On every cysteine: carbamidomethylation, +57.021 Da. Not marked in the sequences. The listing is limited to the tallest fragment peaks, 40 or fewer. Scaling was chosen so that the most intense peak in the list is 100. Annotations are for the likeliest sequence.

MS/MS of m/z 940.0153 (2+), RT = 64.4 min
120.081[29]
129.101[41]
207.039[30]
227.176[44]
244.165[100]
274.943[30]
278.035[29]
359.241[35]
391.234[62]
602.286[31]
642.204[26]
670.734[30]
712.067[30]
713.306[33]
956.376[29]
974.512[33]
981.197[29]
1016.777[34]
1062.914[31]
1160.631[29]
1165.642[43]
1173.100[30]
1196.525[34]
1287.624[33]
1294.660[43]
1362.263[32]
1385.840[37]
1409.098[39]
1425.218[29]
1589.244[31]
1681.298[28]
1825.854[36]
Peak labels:
m/z 244.165: y2
m/z 391.234: y3
m/z 1294.660: y11
m/z 227.176: b2
m/z 129.101: y1-H2O
m/z 120.081: imm(F)
Match: IITEKETEINGFLFPK
Match confidence: fairly confident
PTMs: none | Elemental formula: C88H139N19O26 | Calculated monoisotopic mass: 1878.0139 Da | Mass error: +1.2 ppm | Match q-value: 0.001 | From protein: Sterol 26-hydroxylase, mitochondrial (Cyp27a1, Q9DBG1) | Organism: Mus musculus | Residues the ladder does not order: T3-K5, E6-L13, P15-K16

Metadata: Derived from Mus musculus. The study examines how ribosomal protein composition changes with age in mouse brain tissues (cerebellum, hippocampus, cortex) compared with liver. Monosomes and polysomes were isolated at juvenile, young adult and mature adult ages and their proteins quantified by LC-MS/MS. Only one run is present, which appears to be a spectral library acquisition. Sample details: strain: CD-1 IGS. Proteolysis: trypsin. Analysis was carried out on Orbitrap Fusion.